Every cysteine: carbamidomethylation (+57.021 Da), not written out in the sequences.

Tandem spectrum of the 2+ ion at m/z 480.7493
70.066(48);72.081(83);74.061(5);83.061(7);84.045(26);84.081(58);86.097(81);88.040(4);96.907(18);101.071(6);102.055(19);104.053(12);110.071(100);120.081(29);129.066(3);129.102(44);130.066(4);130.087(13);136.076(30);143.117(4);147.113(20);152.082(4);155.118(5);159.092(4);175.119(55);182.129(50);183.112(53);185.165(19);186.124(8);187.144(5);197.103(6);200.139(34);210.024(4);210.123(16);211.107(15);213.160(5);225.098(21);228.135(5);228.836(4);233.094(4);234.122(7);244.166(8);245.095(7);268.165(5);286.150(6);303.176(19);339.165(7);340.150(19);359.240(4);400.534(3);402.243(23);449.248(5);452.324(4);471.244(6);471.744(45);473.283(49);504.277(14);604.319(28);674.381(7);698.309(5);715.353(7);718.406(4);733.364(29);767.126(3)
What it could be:
1. QVEMAVQR - secure, 99%
Modified residues: none
Molecular formula: C39H69N13O13S
Backbone bonds with an ion: 6 of 7
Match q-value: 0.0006
Stretches of unproven order: Q1-V2
Fragment annotation: 72.081 immonium V, 175.119 y1, 473.283 y4, 471.744 parent-18^2, 200.139 a2, 733.364 y6, 604.319 y5, 84.045 immonium E-18, 402.243 y3, 303.176 y2, 340.150 b3-17, 102.055 immonium E, 210.123 b2-18, 211.107 b2-17, 104.053 immonium M, 715.353 y6-18, 339.165 b3-18, 286.150 y2-17, 101.071 a1, 228.135 b2

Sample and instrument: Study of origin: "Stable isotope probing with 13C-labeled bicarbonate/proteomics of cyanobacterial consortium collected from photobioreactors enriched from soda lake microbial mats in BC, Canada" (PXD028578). The sample was digested using trypsin. Instrument used: Q Exactive. Fragmentation used: HCD.